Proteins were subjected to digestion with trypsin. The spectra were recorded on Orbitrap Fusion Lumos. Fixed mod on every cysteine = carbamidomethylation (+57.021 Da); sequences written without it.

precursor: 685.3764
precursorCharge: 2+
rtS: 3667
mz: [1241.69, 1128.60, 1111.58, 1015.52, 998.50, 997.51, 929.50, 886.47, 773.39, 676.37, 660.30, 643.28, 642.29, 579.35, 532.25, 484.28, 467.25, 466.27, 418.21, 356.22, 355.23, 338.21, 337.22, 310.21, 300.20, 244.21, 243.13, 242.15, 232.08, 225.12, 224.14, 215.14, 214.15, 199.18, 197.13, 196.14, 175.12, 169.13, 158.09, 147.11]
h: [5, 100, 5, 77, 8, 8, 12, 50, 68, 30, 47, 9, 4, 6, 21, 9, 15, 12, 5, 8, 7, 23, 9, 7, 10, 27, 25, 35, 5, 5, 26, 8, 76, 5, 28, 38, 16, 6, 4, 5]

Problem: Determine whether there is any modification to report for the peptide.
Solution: No, none to report.

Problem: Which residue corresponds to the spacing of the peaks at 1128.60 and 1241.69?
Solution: They sit 113.09 apart, and that matches leucine or isoleucine (L/I) (residue mass 113.08).

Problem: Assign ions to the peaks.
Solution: 1128.60: y9; 1015.52: y8; 214.15: a2; 773.39: y6; 886.47: y7; 660.30: y5; 242.15: b2; 676.37: precursor-18^2; 224.14: b2-18; 243.13: int. IE; 338.21: b3-17; 532.25: y4; 175.12: y1; 467.25: b4-17; 466.27: b4-18; 337.22: b3-18; 643.28: y5-17; 484.28: b4; 997.51: y8-18; 356.22: int. IIE; 215.14: int. IE-28; 998.50: y8-17; 355.23: b3; 579.35: b5-18; 418.21: y3; 1111.58: y9-17; 225.12: b2-17; 1241.69: y10; 158.09: y1-17; 642.29: y5-18

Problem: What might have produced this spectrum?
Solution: QIIELLQNNER
Reliability: confident
Alternative assignments: none